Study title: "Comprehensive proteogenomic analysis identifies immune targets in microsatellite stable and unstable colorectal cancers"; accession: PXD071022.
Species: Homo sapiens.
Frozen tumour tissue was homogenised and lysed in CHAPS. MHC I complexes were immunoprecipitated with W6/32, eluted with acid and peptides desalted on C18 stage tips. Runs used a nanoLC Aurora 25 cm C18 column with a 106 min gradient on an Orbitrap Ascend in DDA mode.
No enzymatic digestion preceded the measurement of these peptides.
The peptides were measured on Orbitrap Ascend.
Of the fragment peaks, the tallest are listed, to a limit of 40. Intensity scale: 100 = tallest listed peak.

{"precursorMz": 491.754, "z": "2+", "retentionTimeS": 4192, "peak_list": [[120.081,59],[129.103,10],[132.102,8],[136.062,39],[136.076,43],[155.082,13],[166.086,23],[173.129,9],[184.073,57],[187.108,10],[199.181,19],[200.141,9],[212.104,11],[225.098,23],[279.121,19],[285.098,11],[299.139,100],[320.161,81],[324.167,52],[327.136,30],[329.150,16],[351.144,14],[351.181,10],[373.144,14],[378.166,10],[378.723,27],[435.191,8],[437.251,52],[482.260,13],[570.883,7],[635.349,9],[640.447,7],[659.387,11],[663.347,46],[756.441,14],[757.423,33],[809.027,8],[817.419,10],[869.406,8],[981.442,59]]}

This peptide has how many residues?
Peptide length = 9 residues.

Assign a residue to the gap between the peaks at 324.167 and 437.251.
Difference 113.084, in line with leucine or isoleucine (L/I) (residue mass 113.084).

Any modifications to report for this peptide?
No, none to report.

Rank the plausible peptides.
  SHVLPEPGF (prob. 0.99)

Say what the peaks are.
{"320.161": "y3", "120.081": "Imm-F", "437.251": "b4", "324.167": "b3", "663.347": "b6", "166.086": "y1", "225.098": "b2", "817.419": "b8", "635.349": "a6"}

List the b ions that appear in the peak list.
b2, b3, b4, b6 and b8.